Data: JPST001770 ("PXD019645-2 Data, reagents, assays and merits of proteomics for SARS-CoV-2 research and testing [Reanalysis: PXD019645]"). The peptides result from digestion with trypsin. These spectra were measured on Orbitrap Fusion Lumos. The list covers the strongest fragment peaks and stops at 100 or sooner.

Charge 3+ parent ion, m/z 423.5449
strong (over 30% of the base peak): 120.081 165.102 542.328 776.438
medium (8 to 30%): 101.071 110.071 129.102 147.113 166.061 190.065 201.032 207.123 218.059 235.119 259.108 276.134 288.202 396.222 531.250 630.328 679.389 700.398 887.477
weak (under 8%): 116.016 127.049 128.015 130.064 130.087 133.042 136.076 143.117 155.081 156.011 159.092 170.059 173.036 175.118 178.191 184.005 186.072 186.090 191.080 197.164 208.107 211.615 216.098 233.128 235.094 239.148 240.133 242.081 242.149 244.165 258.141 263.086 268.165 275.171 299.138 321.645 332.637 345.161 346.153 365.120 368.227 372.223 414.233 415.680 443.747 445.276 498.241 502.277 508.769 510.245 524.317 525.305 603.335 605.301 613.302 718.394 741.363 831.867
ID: GC(cam)FQPHPGLQK, confident, 99%
PTMs: carbamidomethylation on C2
Mass error: -0.2 ppm
Matched intensity: 66%
Bonds covered: 7 of 10
Precursor neutral mass: 1267.613 Da
Assigned peaks: 147.113 is y1+; 275.171 is y2+; 445.276 is y4+; 542.328 is y5+; 679.389 is y6+; 776.438 is y7+; 218.059 is b2+; 129.102 is y1-H2O+; 130.087 is y1-NH3+; 258.141 is y2-NH3+; 525.305 is y5-NH3+; 887.477 is y8-NH3+; 190.065 is a2+; 155.081 is internal PG; 207.123 is internal PH-CO; 235.119 is internal PH; 242.149 is internal LQ; 268.165 is internal PGL; 276.134 is internal FQ; 396.222 is internal PGLQ; 502.277 is internal PHPGL; 510.245 is internal FQPH; 101.071 is Imm-Q; 110.071 is Imm-H; 120.081 is Imm-F; 133.042 is Imm-C(cam)